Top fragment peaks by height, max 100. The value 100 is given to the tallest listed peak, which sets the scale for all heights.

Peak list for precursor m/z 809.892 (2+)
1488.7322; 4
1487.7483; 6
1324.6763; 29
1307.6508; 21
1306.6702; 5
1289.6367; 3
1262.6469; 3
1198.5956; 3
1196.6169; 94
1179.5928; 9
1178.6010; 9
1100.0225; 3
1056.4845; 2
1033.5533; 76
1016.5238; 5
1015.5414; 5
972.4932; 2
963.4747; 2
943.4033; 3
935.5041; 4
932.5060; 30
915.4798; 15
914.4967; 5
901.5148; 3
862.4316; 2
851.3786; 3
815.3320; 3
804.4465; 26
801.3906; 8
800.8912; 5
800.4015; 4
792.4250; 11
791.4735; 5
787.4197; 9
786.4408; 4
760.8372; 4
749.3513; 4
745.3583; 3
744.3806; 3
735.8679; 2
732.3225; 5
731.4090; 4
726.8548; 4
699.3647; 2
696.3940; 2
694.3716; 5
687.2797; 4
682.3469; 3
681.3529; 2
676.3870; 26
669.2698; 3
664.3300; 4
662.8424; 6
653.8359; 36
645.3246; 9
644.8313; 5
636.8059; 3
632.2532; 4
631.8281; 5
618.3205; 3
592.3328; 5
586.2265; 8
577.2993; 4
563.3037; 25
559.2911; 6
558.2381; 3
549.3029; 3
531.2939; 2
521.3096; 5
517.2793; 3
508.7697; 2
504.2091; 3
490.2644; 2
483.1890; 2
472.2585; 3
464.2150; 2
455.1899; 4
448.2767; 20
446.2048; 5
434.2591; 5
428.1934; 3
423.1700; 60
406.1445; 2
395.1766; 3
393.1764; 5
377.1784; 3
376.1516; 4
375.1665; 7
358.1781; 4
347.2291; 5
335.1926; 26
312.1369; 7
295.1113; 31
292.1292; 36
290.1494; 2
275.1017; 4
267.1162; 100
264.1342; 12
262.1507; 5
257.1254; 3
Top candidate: MYQYTQQLDLTSK
P(correct): 99%
PTMs: none | Share of listed intensity explained: 78% | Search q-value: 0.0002 | Species: Myxococcus xanthus | Peptide ends: one end was not made by the enzyme
Assigned peaks: 267.1162 is a2; 1196.6169 is y10; 1033.5533 is y9; 423.1700 is b3; 292.1292 is int. YQ; 653.8359 is y11-H2O++; 295.1113 is b2; 932.5060 is y8; 1324.6763 is y11; 804.4465 is y7; 335.1926 is y3; 676.3870 is y6; 563.3037 is y5; 1307.6508 is y11-NH3; 448.2767 is y4; 915.4798 is y8-NH3; 264.1342 is int. YQ-CO; 1178.6010 is y10-H2O; 1179.5928 is y10-NH3; 787.4197 is y7-NH3; 801.3906 is precursor-H2O++ 13C; 375.1665 is int. QYT-H2O; 662.8424 is y11++; 1487.7483 is y12; 393.1764 is int. QYT; 914.4967 is y8-H2O; 1306.6702 is y11-H2O; 1016.5238 is y9-NH3; 800.8912 is precursor-H2O++; 1015.5414 is y9-H2O; 687.2797 is b5; 786.4408 is y7-H2O; 455.1899 is int. YQY; 815.3320 is b6; 669.2698 is b5-H2O; 395.1766 is a3; 943.4033 is b7; 257.1254 is int. QQ; 517.2793 is y9++; 508.7697 is y9-NH3++; 1056.4845 is b8; 406.1445 is b3-NH3

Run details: Sample source (organism): Myxococcus xanthus DK 1622. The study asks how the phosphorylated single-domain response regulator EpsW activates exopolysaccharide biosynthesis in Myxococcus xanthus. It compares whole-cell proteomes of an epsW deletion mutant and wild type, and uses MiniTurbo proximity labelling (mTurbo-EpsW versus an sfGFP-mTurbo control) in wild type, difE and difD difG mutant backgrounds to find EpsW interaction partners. Conditions of this sample: strain: DK1622 background; material: cells. The enzyme used for digestion was trypsin. Instrument: Orbitrap Exploris 480, HCD.